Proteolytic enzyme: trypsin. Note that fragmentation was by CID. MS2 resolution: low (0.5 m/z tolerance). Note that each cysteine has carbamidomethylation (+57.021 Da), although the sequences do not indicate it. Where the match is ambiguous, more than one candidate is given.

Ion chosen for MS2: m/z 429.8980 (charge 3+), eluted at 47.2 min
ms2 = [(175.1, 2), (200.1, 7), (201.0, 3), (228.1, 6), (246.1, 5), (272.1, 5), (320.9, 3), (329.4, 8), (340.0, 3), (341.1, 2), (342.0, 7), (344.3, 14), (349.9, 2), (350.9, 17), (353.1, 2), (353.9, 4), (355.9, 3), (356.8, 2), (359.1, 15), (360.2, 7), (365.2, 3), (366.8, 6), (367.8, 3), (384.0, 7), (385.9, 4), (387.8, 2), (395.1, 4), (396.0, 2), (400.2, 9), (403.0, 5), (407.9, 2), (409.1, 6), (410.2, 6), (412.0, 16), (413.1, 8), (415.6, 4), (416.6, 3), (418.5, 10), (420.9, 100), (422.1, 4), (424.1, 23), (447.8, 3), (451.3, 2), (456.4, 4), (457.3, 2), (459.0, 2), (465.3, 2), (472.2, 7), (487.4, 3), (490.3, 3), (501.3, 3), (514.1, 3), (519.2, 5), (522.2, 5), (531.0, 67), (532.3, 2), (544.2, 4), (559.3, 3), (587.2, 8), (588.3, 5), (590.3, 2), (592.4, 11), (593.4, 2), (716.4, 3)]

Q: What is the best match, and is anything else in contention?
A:
1) NLSHNYSLLAR (confidence 0.99)

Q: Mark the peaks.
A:
y1 175.1
y2 246.1
y3 359.1
y7++ 418.5
y4 472.2
y9++ 531.0
y5 559.3

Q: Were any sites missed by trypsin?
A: No missed sites.

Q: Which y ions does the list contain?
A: y1, y2, y3, y4, y5, y7 and y9.